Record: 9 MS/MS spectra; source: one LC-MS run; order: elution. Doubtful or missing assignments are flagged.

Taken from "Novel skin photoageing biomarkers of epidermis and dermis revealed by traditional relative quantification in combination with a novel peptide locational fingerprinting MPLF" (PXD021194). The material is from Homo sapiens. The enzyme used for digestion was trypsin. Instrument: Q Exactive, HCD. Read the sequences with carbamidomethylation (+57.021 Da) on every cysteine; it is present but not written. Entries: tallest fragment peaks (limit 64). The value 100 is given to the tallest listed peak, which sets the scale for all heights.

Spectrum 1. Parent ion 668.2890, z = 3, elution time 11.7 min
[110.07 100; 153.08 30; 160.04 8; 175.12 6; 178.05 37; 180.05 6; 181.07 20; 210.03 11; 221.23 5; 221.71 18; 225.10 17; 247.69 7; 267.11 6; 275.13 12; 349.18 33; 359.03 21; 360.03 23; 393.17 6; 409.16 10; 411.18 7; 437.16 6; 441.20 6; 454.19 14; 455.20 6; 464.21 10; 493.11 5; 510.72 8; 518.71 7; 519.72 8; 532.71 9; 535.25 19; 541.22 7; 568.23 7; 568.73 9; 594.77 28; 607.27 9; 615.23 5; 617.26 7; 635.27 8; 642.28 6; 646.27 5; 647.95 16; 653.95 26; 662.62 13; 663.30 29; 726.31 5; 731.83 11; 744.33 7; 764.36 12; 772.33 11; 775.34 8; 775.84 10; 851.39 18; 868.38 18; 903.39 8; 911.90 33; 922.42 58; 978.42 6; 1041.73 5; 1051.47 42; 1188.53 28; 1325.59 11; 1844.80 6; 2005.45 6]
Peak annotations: [(175.12, "y1 +R"), (349.18, "y3 +SS"), (464.21, "y4 +D"), (535.25, "y5 +A"), (764.36, "y7 +TQ"), (851.39, "y8 +S"), (922.42, "y9 +A"), (1051.47, "y10 +E"), (1188.53, "y11 +H"), (594.77, "y11++"), (1325.59, "y12 +H"), (731.83, "y13++ +H"), (775.34, "y14++ +S"), (868.38, "y15++ +W"), (911.90, "y16++ +S"), (181.07, "b1 +(carb)-H"), (454.19, "b3 +SW"), (541.22, "b4 +S"), (646.27, "y6-NH3"), (903.39, "y16-NH3++"), (153.08, "a1"), (662.62, "prec-NH3+++"), (225.10, "SH internal"), (267.11, "HE internal"), (275.13, "HH internal"), (393.17, "WSH-H2O internal"), (411.18, "WSH internal"), (110.07, "Imm-H")]
Proposed peptides:
1. (carb)-HSWSHHHEASTQADSSR, 90%
Precursor mass error: +1.3 ppm
Matched intensity: 60%
Cleavages seen: 14 of 16
Source protein: Filaggrin (FLG, P20930)
Position in protein: 3501-3517
Neutral mass: 2001.845 Da

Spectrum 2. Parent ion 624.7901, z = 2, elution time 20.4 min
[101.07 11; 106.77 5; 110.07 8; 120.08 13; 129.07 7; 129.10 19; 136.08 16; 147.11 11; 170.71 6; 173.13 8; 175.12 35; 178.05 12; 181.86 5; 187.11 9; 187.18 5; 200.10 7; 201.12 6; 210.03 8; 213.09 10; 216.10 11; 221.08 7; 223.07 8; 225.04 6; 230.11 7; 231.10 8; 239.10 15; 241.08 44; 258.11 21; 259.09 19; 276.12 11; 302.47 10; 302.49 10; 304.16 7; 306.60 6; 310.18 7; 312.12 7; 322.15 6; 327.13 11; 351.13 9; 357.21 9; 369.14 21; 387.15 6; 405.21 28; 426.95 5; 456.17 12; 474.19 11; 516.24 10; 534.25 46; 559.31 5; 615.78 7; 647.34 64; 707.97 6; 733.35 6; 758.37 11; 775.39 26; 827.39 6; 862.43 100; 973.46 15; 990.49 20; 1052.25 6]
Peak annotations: [(175.12, "y1 +R"), (304.16, "y2 +E"), (405.21, "y3 +T"), (534.25, "y4 +E"), (647.34, "y5 +L"), (775.39, "y6 +Q"), (862.43, "y7 +S"), (990.49, "y8 +Q"), (259.09, "b2 +(fo)-ET"), (387.15, "b3 +Q"), (474.19, "b4 +S"), (516.24, "y4-H2O"), (758.37, "y6-NH3"), (973.46, "y8-NH3"), (241.08, "b2-H2O"), (369.14, "b3-H2O"), (456.17, "b4-H2O"), (231.10, "a2"), (615.78, "prec-H2O++"), (216.10, "QS internal"), (230.11, "TQ internal"), (101.07, "Imm-Q")]
Proposed peptides:
1. (fo)-ETQSQLETER, 90%
Precursor mass error: +2.1 ppm
Matched intensity: 61%
Cleavages seen: 8 of 9
Source protein: Desmoplakin (DSP, P15924)
Position in protein: 1923-1932
Neutral mass: 1247.566 Da

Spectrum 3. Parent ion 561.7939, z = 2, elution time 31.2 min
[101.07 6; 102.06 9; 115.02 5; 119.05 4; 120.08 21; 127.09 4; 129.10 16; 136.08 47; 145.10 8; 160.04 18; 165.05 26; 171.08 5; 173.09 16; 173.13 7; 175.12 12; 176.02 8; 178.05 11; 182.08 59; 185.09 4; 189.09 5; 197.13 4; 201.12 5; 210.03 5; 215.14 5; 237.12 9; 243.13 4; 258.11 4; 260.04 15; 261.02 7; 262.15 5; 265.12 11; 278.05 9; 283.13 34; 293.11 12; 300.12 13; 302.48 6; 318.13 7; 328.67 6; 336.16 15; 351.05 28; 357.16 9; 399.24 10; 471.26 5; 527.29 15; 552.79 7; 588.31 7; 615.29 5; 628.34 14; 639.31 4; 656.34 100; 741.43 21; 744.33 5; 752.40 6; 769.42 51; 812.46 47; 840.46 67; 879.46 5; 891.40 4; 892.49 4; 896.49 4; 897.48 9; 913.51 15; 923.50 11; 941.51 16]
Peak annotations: [(182.08, "y1 +Y"), (283.13, "y2 +T"), (527.29, "b5"), (656.34, "b6 +E"), (328.67, "b6++"), (769.42, "b7 +I"), (840.46, "b8 +A"), (941.51, "b9 +T"), (471.26, "b9++"), (265.12, "y2-H2O"), (336.16, "y3-H2O"), (639.31, "b6-NH3"), (752.40, "b7-NH3"), (923.50, "b9-H2O"), (628.34, "a6"), (741.43, "a7"), (812.46, "a8"), (913.51, "a9"), (552.79, "prec-H2O++"), (145.10, "AT-CO internal"), (173.09, "AT internal"), (215.14, "LE-CO internal"), (243.13, "LE internal"), (399.24, "RLE internal"), (102.06, "Imm-E"), (136.08, "Imm-Y")]
Proposed peptides:
1. ARLEGEIATY, 99%
Precursor mass error: +1.4 ppm
Matched intensity: 65%
Cleavages seen: 5 of 9
Source protein: Keratin, type I cuticular Ha6 (KRT36, O76013)
Position in protein: 384-393
Neutral mass: 1121.573 Da

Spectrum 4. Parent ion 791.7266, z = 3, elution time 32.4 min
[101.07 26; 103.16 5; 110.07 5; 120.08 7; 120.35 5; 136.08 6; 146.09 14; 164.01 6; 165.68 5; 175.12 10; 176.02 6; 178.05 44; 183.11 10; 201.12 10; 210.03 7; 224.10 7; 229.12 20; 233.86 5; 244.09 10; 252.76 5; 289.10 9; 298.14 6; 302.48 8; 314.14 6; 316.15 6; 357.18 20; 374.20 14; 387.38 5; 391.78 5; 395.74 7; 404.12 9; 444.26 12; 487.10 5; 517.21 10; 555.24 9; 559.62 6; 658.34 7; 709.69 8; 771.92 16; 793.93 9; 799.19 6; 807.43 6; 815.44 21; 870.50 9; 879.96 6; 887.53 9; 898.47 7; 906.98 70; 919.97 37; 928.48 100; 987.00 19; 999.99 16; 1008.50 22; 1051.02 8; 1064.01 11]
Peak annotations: [(175.12, "y1 +R"), (395.74, "y7++"), (887.53, "y8 +P"), (444.26, "y8++"), (771.92, "y13++"), (815.44, "y14++ +S"), (879.96, "y15++ +E"), (928.48, "y16++ +P"), (1008.50, "y17++ +C"), (229.12, "b2 +LD"), (357.18, "b3 +Q"), (517.21, "b4 +C"), (870.50, "y8-NH3"), (658.34, "y11-NH3++"), (919.97, "y16-NH3++"), (999.99, "y17-NH3++"), (201.12, "a2"), (244.09, "DQ internal"), (289.10, "QC internal"), (314.14, "PES internal"), (404.12, "DQC internal"), (101.07, "Imm-Q")]
Proposed peptides:
1. LDQCPESPLQ(deam)RCPPPAPRPR as its M+1 isotope, 80%
Neutral mass: 2372.158 Da (M+1 peak)

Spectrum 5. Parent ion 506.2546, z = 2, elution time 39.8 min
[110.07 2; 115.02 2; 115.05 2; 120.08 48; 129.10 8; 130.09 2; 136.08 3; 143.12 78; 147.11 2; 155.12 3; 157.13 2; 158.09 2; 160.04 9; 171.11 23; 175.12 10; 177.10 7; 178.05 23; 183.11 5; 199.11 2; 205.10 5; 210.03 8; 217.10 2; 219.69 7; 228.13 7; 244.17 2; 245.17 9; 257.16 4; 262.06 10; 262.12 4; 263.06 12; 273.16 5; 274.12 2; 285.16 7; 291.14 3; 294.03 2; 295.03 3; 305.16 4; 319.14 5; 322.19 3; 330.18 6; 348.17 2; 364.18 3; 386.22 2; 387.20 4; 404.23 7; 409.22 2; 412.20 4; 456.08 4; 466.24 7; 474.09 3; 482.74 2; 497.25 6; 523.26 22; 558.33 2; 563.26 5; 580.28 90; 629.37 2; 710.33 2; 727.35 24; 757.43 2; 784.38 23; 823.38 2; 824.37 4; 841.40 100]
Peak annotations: [(175.12, "y1 +R"), (322.19, "y2 +F"), (409.22, "y3 +S"), (466.24, "y4 +G"), (523.26, "y5 +G"), (580.28, "y6 +G"), (727.35, "y7 +F"), (364.18, "y7++"), (784.38, "y8 +G"), (841.40, "y9 +G"), (171.11, "b2 +GL"), (228.13, "b3 +G"), (285.16, "b4 +G"), (158.09, "y1-NH3"), (305.16, "y2-NH3"), (563.26, "y6-NH3"), (710.33, "y7-NH3"), (823.38, "y9-H2O"), (824.37, "y9-NH3"), (412.20, "y9-H2O++"), (143.12, "a2"), (257.16, "a4"), (497.25, "prec-H2O++"), (115.05, "GG internal"), (177.10, "GF-CO internal"), (205.10, "GF internal"), (262.12, "GGF internal"), (319.14, "GGFG internal"), (120.08, "Imm-F")]
Proposed peptides:
1. GLGGFGGGSFR, 99%
Precursor mass error: +1.3 ppm
Matched intensity: 76%
Cleavages seen: 9 of 10
Source protein: Keratin, type I cytoskeletal 10 (KRT10, P13645)
Position in protein: 76-86
Neutral mass: 1010.495 Da

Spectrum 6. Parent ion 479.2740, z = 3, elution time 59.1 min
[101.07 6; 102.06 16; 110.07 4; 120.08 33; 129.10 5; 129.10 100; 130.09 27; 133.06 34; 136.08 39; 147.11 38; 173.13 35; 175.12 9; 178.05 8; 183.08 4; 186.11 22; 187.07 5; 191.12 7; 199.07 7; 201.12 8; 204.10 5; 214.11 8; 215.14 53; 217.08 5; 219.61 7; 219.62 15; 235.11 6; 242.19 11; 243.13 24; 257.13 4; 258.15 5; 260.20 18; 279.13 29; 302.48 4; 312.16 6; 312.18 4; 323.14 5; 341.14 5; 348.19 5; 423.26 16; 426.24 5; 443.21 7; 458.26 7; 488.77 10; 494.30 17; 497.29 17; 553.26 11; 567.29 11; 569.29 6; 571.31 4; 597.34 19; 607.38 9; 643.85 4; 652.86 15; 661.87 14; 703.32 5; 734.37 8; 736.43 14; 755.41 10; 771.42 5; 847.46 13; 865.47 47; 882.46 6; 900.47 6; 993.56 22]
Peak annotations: [(147.11, "y1 +K"), (260.20, "y2 +L"), (423.26, "y3 +Y"), (494.30, "y4 +A"), (607.38, "y5 +L"), (736.43, "y6 +E"), (865.47, "y7 +E"), (993.56, "y8 +K"), (497.29, "y8++"), (597.34, "y10++ +SL"), (661.87, "y11++ +E"), (243.13, "b2 +IE"), (129.10, "y1-H2O"), (130.09, "y1-NH3"), (242.19, "y2-H2O"), (847.46, "y7-H2O"), (488.77, "y8-NH3++"), (652.86, "y11-H2O++"), (312.16, "b3-H2O"), (215.14, "a2"), (173.13, "SL-CO internal"), (199.07, "ES-H2O internal"), (201.12, "SL internal"), (217.08, "ES internal"), (235.11, "AY internal"), (258.15, "KE internal"), (348.19, "LAY internal"), (443.21, "EELA internal"), (458.26, "ESLK internal"), (102.06, "Imm-E"), (136.08, "Imm-Y")]
Proposed peptides:
1. IESLKEELAYLK, 99%
Precursor mass error: +2.2 ppm
Matched intensity: 68%
Cleavages seen: 10 of 11
Source protein: Keratin, type I cytoskeletal 14 (KRT14, P02533)
Position in protein: 239-250
Neutral mass: 1434.800 Da

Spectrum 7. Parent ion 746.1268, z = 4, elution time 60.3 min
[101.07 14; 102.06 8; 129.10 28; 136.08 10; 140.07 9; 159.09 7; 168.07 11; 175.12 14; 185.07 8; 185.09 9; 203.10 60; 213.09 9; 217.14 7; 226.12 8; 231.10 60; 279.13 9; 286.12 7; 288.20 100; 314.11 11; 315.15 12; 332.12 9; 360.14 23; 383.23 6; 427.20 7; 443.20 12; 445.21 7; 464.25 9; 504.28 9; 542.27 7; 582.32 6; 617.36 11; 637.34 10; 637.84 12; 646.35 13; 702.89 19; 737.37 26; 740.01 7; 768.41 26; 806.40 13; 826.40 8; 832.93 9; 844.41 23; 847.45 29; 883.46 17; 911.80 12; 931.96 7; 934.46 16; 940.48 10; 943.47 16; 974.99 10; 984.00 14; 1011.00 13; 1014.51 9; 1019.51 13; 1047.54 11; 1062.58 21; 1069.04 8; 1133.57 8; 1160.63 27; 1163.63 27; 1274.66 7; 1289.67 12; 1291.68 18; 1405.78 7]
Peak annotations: [(175.12, "y1 +R"), (288.20, "y2 +L"), (504.28, "y4 +TD"), (617.36, "y5 +I"), (847.45, "y7 +TE"), (1062.58, "y9 +SK"), (1163.63, "y10 +T"), (582.32, "y10++"), (1291.68, "y11 +Q"), (646.35, "y11++"), (702.89, "y12++ +I"), (768.41, "y13++ +M"), (832.93, "y14++ +E"), (883.46, "y15++ +T"), (940.48, "y16++ +N"), (984.00, "y17++ +S"), (1019.51, "y18++ +A"), (1069.04, "y19++ +V"), (1133.57, "y20++ +E"), (231.10, "b2 +TE"), (360.14, "b3 +E"), (844.41, "b7"), (943.47, "b8 +V"), (1014.51, "b9 +A"), (1274.66, "y11-NH3"), (637.34, "y11-H2O++"), (637.84, "y11-NH3++"), (931.96, "y16-NH3++"), (974.99, "y17-H2O++"), (1011.00, "y18-NH3++"), (213.09, "b2-H2O"), (542.27, "b10-H2O++"), (203.10, "a2"), (101.07, "Imm-Q"), (102.06, "Imm-E")]
Proposed peptides:
1. TEELNKEVASNTEMIQTSKTEITDLR as its M+1 isotope, 99%
Matched intensity: 67%
Cleavages seen: 19 of 25
Source protein: Keratin, type I cytoskeletal 15 (KRT15, P19012)
Position in protein: 301-326
Neutral mass: 2980.478 Da (M+1 peak)

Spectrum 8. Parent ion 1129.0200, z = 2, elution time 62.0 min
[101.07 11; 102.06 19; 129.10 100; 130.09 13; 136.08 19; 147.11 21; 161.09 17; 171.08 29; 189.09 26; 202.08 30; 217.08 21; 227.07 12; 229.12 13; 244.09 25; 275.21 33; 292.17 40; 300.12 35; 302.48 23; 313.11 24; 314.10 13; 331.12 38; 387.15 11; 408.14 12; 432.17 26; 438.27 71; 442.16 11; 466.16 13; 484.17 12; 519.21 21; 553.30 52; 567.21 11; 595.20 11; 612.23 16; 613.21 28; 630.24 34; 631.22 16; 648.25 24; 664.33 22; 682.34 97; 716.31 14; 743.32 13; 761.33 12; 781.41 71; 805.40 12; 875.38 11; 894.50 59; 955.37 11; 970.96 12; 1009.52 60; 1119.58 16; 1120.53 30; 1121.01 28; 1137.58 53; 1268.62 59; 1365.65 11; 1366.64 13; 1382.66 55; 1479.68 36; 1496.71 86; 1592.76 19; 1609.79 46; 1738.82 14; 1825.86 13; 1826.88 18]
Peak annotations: [(147.11, "y1 +K"), (275.21, "y2 +K"), (438.27, "y3 +Y"), (553.30, "y4 +D"), (682.34, "y5 +E"), (781.41, "y6 +V"), (894.50, "y7 +L"), (1009.52, "y8 +D"), (1137.58, "y9 +Q"), (1268.62, "y10 +M"), (1382.66, "y11 +N"), (1496.71, "y12 +N"), (1609.79, "y13 +L"), (805.40, "y13++"), (1738.82, "y14 +E"), (1825.86, "y15 +S"), (189.09, "b2 +TS"), (432.17, "b4 +Q(deam)N"), (519.21, "b5 +S"), (648.25, "b6 +E"), (761.33, "b7 +L"), (875.38, "b8 +N"), (129.10, "y1-H2O"), (130.09, "y1-NH3"), (664.33, "y5-H2O"), (1119.58, "y9-H2O"), (1365.65, "y11-NH3"), (1479.68, "y12-NH3"), (1592.76, "y13-NH3"), (171.08, "b2-H2O"), (300.12, "b3-H2O"), (630.24, "b6-H2O"), (631.22, "b6-NH3"), (743.32, "b7-H2O"), (161.09, "a2"), (202.08, "NS internal"), (217.08, "SQ(deam) internal"), (229.12, "DL internal"), (244.09, "Q(deam)N internal"), (292.17, "YK internal"), (313.11, "SQ(deam)N-H2O internal"), (331.12, "SQ(deam)N internal"), (408.14, "EDY internal"), (101.07, "Imm-Q"), (102.06, "Imm-E"), (136.08, "Imm-Y")]
Proposed peptides:
1. TSQ(deam)NSELNNMQDLVEDYKK, 55%
2. TSQN(deam)SELNNMQDLVEDYKK, 40%
The peaks do not settle the modification site.
Source protein: Keratin, type II cytoskeletal 2 epidermal (KRT2, P35908)
Position in protein: 248-266
Neutral mass: 2256.025 Da

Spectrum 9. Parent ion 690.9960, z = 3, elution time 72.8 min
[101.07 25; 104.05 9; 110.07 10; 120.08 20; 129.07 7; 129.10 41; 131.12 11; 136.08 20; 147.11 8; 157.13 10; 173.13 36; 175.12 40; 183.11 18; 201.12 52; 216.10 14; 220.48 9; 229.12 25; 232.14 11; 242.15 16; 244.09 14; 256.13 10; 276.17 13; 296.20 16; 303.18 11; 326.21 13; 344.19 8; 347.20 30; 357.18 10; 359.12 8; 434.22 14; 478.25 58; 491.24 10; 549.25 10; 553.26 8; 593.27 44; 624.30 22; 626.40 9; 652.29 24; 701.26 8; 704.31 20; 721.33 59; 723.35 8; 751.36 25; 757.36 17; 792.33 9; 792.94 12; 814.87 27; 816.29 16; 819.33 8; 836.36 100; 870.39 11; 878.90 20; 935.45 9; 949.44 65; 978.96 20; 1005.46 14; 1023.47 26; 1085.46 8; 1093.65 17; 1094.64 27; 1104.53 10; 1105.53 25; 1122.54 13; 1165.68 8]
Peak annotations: [(175.12, "y1 +R"), (276.17, "y2 +T"), (347.20, "y3 +A"), (478.25, "y4 +M"), (593.27, "y5 +D"), (721.33, "y6 +Q"), (836.36, "y7 +D"), (949.44, "y8 +I"), (1105.53, "y10 +GV"), (201.12, "b2 +LS"), (652.29, "b6"), (751.36, "b7 +V"), (1023.47, "b10 +SQG"), (1122.54, "b11 +V"), (704.31, "y6-NH3"), (819.33, "y7-NH3"), (870.39, "y16-H2O++"), (183.11, "b2-H2O"), (296.20, "b3-H2O"), (1005.46, "b10-H2O"), (1104.53, "b11-H2O"), (173.13, "a2"), (624.30, "a6"), (216.10, "SQ internal"), (229.12, "ID internal"), (242.15, "LQ internal"), (244.09, "DQ internal"), (357.18, "IDQ internal"), (359.12, "DQD internal"), (101.07, "Imm-Q"), (104.05, "Imm-M")]
Proposed peptides:
1. LSLQDAVSQGVIDQDMATR plus an aluminium ion in place of three protons (+23.958 Da), site not determined, 90%
Source protein: Desmoplakin (DSP, P15924)
Position in protein: 2669-2687
Neutral mass: 2069.966 Da